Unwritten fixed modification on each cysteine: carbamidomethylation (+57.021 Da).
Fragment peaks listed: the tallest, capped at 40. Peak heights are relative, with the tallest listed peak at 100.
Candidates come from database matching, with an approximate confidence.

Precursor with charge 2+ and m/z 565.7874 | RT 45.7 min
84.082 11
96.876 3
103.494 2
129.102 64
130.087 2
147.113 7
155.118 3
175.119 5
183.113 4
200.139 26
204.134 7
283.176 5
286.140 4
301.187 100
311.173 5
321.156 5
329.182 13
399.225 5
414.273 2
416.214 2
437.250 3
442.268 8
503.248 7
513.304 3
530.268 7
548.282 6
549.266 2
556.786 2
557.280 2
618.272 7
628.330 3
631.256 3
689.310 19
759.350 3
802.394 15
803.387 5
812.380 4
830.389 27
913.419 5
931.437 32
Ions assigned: 147.113 (y1); 204.134 (y2); 301.187 (y3); 416.214 (y4); 503.248 (y5); 618.272 (y6); 689.310 (y7); 802.394 (y8); 931.437 (y9); 530.268 (y10²⁺); 200.139 (b2); 329.182 (b3); 442.268 (b4); 513.304 (b5); 628.330 (b6); 830.389 (b8); 129.102 (y1-H2O); 130.087 (y1-NH3); 283.176 (y3-H2O); 913.419 (y9-H2O); 183.113 (b2-NH3); 311.173 (b3-H2O); 812.380 (b8-H2O); 414.273 (a4); 556.786 (parent-H2O²⁺); 557.280 (parent-NH3²⁺); 84.082 (imm K-NH3)
Call: AKEIADSDPGK
Probability: 0.99
PTMs: none
Mass error: -1.1 ppm
Bond coverage: 10 of 10
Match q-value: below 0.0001
Order taken from the database: none

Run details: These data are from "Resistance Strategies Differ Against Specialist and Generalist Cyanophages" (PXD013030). Recorded for this sample: organism: Synechococcus; treatment: cyanophage infection. The peptides result from digestion with trypsin. Fragmentation was carried out by HCD, with Q Exactive as the instrument.